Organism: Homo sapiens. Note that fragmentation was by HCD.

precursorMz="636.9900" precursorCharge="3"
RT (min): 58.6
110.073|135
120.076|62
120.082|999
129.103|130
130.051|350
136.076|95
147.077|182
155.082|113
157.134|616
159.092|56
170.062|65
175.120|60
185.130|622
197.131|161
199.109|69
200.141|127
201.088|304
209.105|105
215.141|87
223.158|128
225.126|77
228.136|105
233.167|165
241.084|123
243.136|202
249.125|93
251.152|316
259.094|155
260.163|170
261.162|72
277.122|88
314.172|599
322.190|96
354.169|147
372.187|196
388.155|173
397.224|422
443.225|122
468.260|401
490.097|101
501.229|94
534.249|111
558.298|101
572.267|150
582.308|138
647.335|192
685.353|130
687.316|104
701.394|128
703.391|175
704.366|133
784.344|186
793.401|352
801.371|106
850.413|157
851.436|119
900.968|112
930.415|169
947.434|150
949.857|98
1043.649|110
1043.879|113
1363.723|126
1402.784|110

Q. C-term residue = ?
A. Residue: glutamine (Q).

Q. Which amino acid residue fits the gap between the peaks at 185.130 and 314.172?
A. A gap of 129.042 fits glutamate (E), residue mass 129.043.

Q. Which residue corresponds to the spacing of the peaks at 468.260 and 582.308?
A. For a gap of 114.048, the match is asparagine (N), with residue mass 114.043.

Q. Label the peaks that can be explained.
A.
147.077 y1
260.163 y2
397.224 y3
468.260 y4
582.308 y5
793.401 y7
850.413 y8
185.130 b2
314.172 b3
685.353 b6
130.051 y1-NH3
243.136 y2-NH3
947.434 y9-NH3
157.134 a2
155.082 int(GP)
200.141 int(IN-CO)
201.088 int(AE)
209.105 int(AH)
223.158 int(HI-CO)
228.136 int(IN)
233.167 int(FI-CO)
241.084 int(EE-H2O)
249.125 int(EF-CO)
251.152 int(HI)
259.094 int(EE)
261.162 int(FI)
277.122 int(EF)
322.190 int(AHI)
534.249 int(PNNAH)
647.335 int(PNNAHI)
110.073 Imm-H
120.082 Imm-F

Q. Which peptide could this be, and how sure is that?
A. LAELEEFINGPNNAHIQ
Conf.: 0.99

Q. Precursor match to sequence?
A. That is an error of +5.5 ppm, since the calculated m/z is 636.9865.